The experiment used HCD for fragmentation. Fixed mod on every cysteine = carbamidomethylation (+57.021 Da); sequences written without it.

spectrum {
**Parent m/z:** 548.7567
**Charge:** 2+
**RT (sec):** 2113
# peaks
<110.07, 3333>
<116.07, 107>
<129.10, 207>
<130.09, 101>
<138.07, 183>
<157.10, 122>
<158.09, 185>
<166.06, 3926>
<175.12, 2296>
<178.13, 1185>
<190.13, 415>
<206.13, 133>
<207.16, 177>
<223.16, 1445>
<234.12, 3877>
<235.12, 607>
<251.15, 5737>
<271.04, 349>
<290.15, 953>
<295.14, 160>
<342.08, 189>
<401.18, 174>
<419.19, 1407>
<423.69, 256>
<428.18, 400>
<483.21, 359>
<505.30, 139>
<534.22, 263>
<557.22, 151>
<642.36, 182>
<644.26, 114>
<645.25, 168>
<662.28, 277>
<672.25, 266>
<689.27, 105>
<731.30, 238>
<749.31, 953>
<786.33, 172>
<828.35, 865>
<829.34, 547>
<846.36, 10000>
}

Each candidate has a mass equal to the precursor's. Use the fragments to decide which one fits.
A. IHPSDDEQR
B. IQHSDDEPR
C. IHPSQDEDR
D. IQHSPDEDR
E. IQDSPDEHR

Selected: C, IHPSQDEDR. Totals of matched b and y ions: 6 for A, 2 for B, 9 for C, 5 for D and 2 for E.

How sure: 99%
Ion assignments:
175.12	y(1)
290.15	y(2)
419.19	y(3)
534.22	y(4)
662.28	y(5)
749.31	y(6)
846.36	y(7)
423.69	y(7)(2+)
251.15	b(2)
158.09	y(1)-NH3
401.18	y(3)-H2O
644.26	y(5)-H2O
645.25	y(5)-NH3
731.30	y(6)-H2O
828.35	y(7)-H2O
829.34	y(7)-NH3
483.21	y(8)-H2O(2+)
223.16	a(2)
235.12	int(HP)
428.18	int(PSQD)
557.22	int(PSQDE)
672.25	int(PSQDED)
110.07	imm H